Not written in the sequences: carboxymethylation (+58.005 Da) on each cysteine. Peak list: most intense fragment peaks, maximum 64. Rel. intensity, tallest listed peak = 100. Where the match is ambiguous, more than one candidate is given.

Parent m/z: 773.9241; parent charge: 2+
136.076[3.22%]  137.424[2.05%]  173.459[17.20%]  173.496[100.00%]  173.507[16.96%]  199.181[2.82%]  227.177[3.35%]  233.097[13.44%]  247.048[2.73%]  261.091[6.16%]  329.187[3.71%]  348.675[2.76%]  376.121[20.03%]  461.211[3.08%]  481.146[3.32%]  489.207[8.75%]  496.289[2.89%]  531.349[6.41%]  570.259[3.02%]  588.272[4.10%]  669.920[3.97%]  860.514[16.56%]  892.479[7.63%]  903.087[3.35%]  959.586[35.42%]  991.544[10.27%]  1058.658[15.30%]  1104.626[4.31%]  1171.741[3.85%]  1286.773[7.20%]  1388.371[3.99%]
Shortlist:
1. CVDLVVSELATVIK, probability 0.90
Mods: only the fixed ones
Chemical formula: C68H119N15O23S
Calculated monoisotopic mass: 1545.8324 Da
Mass error: +0.8 ppm
Share of listed intensity explained: 42%
Bond coverage: 6 of 13
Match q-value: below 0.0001
Residues the ladder does not order: C1-V2, S7-L9, A10-K14
Peak assignments: y5 = 531.349, y8 +SEL = 860.514, y9 +V = 959.586, y10 +V = 1058.658, y11 +L = 1171.741, y12 +D = 1286.773, b2 +CV = 261.091, b3 +D = 376.121, b4 +L = 489.207, b5 +V = 588.272, b5-H2O = 570.259, a2 = 233.097, a4 = 461.211

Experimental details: Biological source: Sus scrofa. Vocal fold dECM made by NaCl lysis, nuclease and isopropanol washes, then cryomilling. Lysates run as a single stacking gel band, reduced with DTT, alkylated with iodoacetic acid, trypsin digested. Nano-LC C18 3 h gradient, Orbitrap Fusion, HCD top speed. Sample conditions: material: vocal fold; treatment: decellularized. Digest: trypsin. Instrument used: Orbitrap Fusion.